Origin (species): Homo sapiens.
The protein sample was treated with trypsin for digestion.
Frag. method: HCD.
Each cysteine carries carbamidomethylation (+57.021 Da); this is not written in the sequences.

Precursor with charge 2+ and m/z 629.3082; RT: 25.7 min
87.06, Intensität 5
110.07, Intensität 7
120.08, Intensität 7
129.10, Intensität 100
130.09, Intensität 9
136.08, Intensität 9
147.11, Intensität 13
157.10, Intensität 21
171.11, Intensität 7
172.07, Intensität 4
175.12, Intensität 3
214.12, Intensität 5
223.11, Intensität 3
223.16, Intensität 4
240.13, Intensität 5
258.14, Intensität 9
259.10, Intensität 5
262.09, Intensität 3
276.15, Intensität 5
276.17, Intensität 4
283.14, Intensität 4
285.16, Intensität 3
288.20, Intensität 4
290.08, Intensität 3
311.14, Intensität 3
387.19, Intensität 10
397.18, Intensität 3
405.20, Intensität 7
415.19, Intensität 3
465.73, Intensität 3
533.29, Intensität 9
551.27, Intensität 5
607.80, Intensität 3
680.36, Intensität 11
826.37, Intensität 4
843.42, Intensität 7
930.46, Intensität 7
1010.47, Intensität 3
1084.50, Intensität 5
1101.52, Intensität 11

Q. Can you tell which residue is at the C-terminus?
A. Lysine [K].

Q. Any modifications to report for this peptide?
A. Yes - carbamylation on the N-terminus.

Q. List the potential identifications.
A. [+43.0058]-IGNSYFKEEK
How sure: 99%

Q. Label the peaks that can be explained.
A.
ion	m/z
immonium N	87.06
immonium F	120.08
a1	129.10
y1-NH3	130.09
immonium Y	136.08
y1	147.11
b1	157.10
int. GN	172.07
b2	214.12
y2-H2O	258.14
int. GNS	259.10
y2	276.15
int. FK	276.17
b3-NH3	311.14
y3-H2O	387.19
b4-H2O	397.18
y3	405.20
b4	415.19
y7++	465.73
y4	533.29
y9++	551.27
y5	680.36
y6	843.42
y7	930.46
y9-NH3	1084.50
y9	1101.52

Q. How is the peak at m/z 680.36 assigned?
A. That's y5 at m/z 680.36, in other words the last 5 residues (FKEEK), charge 1+.